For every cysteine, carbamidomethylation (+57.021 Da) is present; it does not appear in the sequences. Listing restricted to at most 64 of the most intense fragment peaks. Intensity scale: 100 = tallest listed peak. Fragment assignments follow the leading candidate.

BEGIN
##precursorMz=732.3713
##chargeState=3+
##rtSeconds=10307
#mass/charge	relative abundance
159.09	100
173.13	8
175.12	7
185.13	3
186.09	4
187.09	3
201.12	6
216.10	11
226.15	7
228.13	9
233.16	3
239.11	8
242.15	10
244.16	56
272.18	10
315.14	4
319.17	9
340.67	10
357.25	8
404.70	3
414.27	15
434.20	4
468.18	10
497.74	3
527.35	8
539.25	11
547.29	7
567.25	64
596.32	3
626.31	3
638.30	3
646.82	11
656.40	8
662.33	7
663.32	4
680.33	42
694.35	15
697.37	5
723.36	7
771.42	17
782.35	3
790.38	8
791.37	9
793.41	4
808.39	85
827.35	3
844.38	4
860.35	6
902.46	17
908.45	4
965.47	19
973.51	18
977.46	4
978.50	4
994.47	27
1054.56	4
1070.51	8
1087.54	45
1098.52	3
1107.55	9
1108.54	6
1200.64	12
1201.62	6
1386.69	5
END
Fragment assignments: 244.16: y2; 357.25: y3; 414.27: y4; 527.35: y5; 656.40: y6; 771.42: y7; 902.46: y8; 973.51: y9; 1087.54: y10; 1200.64: y11; 1386.69: y12; 978.50: y17(2+); 239.11: b2; 468.18: b4; 567.25: b5; 680.33: b6; 340.67: b6(2+); 808.39: b7; 404.70: b7(2+); 994.47: b8; 497.74: b8(2+); 1107.55: b9; 646.82: b11(2+); 226.15: y2-18; 1070.51: y10-17; 662.33: b6-18; 663.32: b6-17; 790.38: b7-18; 791.37: b7-17; 638.30: b11-17(2+); 539.25: a5; 186.09: NA internal; 228.13: LN internal; 242.15: IQ internal; 315.14: QW internal; 159.09: Imm-W
Call: HTDNVIQWLNAMDEIGLPK at M+1 [fairly confident]
Modified residues: none
Formula: C97H152N26O30S
Measured neutral mass: 2194.092 Da (M+1 peak)

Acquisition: Sample from Homo sapiens. Sample details: material: colon mucosal biopsy (sigmoid colon); clinical group: healthy; treatment: snap frozen; time: 0 min before stabilization; method: label-free nanoLC-MS/MS, Q Exactive Plus, positive HCD. Proteins were digested with trypsin. Which fragmentation method? HCD.